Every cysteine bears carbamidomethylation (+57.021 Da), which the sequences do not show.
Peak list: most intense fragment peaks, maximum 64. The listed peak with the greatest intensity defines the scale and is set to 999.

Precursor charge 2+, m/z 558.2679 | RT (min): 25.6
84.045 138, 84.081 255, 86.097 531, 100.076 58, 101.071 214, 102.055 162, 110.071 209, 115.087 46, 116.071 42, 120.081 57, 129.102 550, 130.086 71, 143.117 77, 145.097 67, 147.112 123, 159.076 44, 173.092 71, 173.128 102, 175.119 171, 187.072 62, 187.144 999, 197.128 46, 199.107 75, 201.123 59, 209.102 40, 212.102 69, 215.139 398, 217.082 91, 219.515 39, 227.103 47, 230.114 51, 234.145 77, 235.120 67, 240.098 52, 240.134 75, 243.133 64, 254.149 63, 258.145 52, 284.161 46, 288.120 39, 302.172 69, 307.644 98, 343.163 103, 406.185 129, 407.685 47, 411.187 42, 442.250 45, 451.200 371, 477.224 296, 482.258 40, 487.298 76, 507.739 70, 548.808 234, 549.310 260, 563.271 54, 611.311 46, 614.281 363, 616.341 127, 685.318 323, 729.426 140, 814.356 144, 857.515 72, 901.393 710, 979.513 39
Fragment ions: 175.119 is y1, 406.185 is y3, 477.224 is y4, 614.281 is y5, 307.644 is y5^2, 685.318 is y6, 343.163 is y6^2, 814.356 is y7, 407.685 is y7^2, 901.393 is y8, 451.200 is y8^2, 507.739 is y9^2, 215.139 is b2, 302.172 is b3, 197.128 is b2-H2O, 284.161 is b3-H2O, 187.144 is a2, 173.128 is int(LS-CO), 201.123 is int(LS), 209.102 is int(AH), 217.082 is int(SE), 288.120 is int(SEA), 84.045 is immonium E-H2O, 86.097 is immonium L/I, 102.055 is immonium E, 110.071 is immonium H
Match: TLSEAHAACR
Probability correct: 99%
Chemical formula: C44H74N16O16S
Theoretical neutral mass: 1114.5189 Da
Precursor mass error: +2.1 ppm
Explained intensity: 61%
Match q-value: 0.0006
Termini: one end was not made by the enzyme

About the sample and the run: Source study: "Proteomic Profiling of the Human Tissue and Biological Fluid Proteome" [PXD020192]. organism=Homo sapiens. Label-free LC-MS/MS profiling of the normal human proteome across histologically normal tissues and organs collected at autopsy, combined with biological fluid data from healthy individuals. Tissues were pooled by tissue type and processed in duplicate; the runs here cover two brain regions. Peptides were generated by digestion with trypsin. Run on Q Exactive HF, fragmented with HCD.